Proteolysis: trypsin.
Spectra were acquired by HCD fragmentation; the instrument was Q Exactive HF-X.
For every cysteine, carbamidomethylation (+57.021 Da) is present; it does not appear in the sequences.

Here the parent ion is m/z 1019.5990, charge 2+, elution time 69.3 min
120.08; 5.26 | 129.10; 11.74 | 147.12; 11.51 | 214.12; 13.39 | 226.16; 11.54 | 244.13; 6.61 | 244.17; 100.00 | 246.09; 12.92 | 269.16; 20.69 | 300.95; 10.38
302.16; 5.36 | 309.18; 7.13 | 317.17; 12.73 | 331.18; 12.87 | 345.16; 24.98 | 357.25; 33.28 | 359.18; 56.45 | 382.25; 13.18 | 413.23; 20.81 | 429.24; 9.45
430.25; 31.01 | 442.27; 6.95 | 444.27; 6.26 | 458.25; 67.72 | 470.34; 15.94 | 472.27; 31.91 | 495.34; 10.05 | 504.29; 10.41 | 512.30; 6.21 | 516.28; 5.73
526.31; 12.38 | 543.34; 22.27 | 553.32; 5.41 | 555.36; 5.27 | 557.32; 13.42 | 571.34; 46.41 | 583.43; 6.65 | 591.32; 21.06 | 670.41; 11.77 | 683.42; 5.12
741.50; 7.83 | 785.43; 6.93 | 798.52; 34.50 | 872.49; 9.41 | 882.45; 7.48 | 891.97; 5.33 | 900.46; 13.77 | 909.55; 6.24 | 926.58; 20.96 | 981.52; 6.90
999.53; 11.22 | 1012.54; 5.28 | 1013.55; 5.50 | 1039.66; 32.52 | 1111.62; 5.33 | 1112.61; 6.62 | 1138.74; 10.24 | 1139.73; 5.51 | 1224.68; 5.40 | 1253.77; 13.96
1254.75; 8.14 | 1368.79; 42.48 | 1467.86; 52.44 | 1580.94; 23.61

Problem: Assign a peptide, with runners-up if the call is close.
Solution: VGGMLIVDDVLQGGTILLPK
Probability: 99%
Competing matches: none in contention

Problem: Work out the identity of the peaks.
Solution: a2 129.10 | y1 147.12 | b3 214.12 | y2-H2O 226.16 | y2 244.17 | internal GGM 246.09 | internal GML 302.16 | a4 317.17 | b4 345.16 | y3 357.25 | internal GGML 359.18 | a5 430.25 | b5 458.25 | y4 470.34 | a6 543.34 | b6 571.34 | y5 583.43 | b7 670.41 | y7 741.50 | b8 785.43 | y8 798.52 | b9-H2O 882.45 | b9 900.46 | y9-NH3 909.55 | y9 926.58 | b10-H2O 981.52 | b10 999.53 | y10 1039.66 | b11 1112.61 | y11 1138.74 | y12 1253.77 | y13 1368.79 | y14 1467.86 | y15 1580.94

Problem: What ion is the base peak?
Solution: The ion at m/z 244.17 is y2, corresponding to the last 2 residues (PK), charge 1+.

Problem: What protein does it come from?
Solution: tRNA 5-hydroxyuridine methyltransferase (trmR, A0A2R7ZVR2, Carnobacterium divergens), residues 159 to 178.